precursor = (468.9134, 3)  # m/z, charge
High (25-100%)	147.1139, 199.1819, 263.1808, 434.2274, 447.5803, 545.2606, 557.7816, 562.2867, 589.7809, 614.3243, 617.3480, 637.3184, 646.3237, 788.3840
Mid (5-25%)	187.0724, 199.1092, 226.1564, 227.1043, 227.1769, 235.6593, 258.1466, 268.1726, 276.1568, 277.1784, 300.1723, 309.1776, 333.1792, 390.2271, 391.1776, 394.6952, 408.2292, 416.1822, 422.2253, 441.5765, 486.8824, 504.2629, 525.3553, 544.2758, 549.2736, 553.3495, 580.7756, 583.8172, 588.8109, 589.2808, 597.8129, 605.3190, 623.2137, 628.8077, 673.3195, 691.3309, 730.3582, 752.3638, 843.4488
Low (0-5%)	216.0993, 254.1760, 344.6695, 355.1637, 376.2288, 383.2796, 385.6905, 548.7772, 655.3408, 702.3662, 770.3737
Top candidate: IIRSM(+15.99)PEQTGEK
Reliability: almost certain
Modified residues: oxidation on M5 | Precursor mass error: +7.5 ppm | Matched intensity: 77% | Taxon: Homo sapiens | Order not shown by the fragments: none
Fragment matches:
147.1139,y1 +K
276.1568,y2 +E
333.1792,y3 +G
434.2274,y4 +T
562.2867,y5 +Q
691.3309,y6 +E
788.3840,y7 +P
394.6952,y7 2+
589.7809,y10 2+ +RSM(+15.99)
646.3237,y11 2+ +I
227.1769,b2 +II
383.2796,b3 +R
235.6593,b4 2+ +S
617.3480,b5 +M(+15.99)
309.1776,b5 2+
843.4488,b7 +PE
422.2253,b7 2+
258.1466,y2-H2O
544.2758,y5-H2O
545.2606,y5-NH3
673.3195,y6-H2O
770.3737,y7-H2O
385.6905,y7-H2O 2+
557.7816,y10-CH4SO 2+
580.7756,y10-H2O 2+
614.3243,y11-CH4SO 2+
637.3184,y11-H2O 2+
553.3495,b5-CH4SO
300.1723,b5-H2O 2+
199.1819,a2
447.5803,parent-CH4SO 3+
187.0724,int GE
199.1092,int PE-CO
227.1043,int PE
355.1637,int PEQ
391.1776,int RSM(+15.99)
416.1822,int EQTG
504.2629,int IRSM(+15.99)

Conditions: The analysed material came from Homo sapiens. Experimental condition: strain: Karpas-1106P; material: cells (cell line); health: primary mediastinal large B-cell lymphoma; extract: HLA class-I bound peptides (W6/32 immunopurification). The peptides under study were measured in the absence of a protease digestion step. Spectra were recorded on Q Exactive using HCD fragmentation.